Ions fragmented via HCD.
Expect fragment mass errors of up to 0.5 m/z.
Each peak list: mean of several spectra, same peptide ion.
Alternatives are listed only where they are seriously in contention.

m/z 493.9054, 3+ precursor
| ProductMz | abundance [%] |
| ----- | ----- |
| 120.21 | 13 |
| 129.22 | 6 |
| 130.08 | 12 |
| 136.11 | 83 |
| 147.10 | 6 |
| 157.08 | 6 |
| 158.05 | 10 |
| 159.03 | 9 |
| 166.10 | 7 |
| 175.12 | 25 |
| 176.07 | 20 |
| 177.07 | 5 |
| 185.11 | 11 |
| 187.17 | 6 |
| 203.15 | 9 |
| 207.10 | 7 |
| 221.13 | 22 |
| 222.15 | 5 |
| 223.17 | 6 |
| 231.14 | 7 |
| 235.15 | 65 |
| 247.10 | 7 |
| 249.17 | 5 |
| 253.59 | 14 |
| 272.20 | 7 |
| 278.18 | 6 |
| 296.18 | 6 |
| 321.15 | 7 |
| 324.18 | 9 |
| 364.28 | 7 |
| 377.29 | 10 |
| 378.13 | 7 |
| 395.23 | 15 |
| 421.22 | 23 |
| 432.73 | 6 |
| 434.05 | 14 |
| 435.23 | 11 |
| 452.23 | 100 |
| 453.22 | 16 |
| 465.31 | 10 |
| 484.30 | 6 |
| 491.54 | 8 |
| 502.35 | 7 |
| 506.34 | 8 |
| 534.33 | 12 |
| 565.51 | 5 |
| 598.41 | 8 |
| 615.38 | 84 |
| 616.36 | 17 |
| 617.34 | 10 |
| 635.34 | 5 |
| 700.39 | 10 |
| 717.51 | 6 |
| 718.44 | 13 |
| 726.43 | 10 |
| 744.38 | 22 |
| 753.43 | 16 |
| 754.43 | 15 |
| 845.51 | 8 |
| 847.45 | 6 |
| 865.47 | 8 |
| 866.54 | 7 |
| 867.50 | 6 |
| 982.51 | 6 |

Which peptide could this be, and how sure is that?
PHWITTEYGGYR
Confidence: 0.99

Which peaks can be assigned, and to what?
y1+	175.12
y3+	395.23
y4+	452.23
y5+	615.38
y6+	744.38
y7+	845.51
b2+	235.15
b3+	421.22
b4+	534.33
b5+	635.34
b7+	865.47
y1-NH3+	158.05
y2-NH3+	321.15
y3-H2O+	377.29
b7-H2O+	847.45
a2+	207.10
imm(Y)	136.11
y4+ 13C	453.22
y5+ 13C	616.36

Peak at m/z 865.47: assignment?
The signal at m/z 865.47 is annotated b7+: the first 7 residues (PHWITTE), charge 1+.

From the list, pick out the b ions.
b2, b3, b4, b5 and b7.

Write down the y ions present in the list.
y1, y3, y4, y5, y6 and y7.